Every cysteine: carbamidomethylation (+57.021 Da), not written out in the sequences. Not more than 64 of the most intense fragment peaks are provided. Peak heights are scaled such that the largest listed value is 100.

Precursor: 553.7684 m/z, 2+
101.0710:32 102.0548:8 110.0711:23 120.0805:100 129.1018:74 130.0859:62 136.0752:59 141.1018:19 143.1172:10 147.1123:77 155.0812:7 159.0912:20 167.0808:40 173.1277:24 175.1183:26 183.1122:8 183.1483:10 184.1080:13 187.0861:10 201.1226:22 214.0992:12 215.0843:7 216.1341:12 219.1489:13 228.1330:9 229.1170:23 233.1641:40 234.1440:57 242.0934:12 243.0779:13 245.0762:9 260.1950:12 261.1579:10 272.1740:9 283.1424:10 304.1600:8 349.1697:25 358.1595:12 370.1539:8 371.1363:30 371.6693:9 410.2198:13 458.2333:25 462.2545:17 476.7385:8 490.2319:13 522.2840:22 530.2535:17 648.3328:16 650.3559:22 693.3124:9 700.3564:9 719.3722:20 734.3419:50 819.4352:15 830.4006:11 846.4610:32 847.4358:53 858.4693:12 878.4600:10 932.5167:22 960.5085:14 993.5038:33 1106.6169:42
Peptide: QMQAWLDSK (confident, 99%)
Modified residues: none
Explained intensity: 37%
Bonds covered: 7 of 8
Precursor neutral mass: 1105.522 Da
Peak assignments:
ion	m/z
a1	101.0710
y1-H2O	129.1018
y1-NH3	130.0859
y1	147.1123
imm. W	159.0912
y2-H2O	216.1341
y2	234.1440
b2-H2O	242.0934
b2-NH3	243.0779
y3	349.1697
b3-H2O	370.1539
b3-NH3	371.1363
y4	462.2545
y5	648.3328
y6	719.3722
y7-NH3	830.4006
y7	847.4358

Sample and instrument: The peptides come from proteins digested with trypsin. Run on Q Exactive. The software merged each recognised isotope cluster into one peak at charge 1.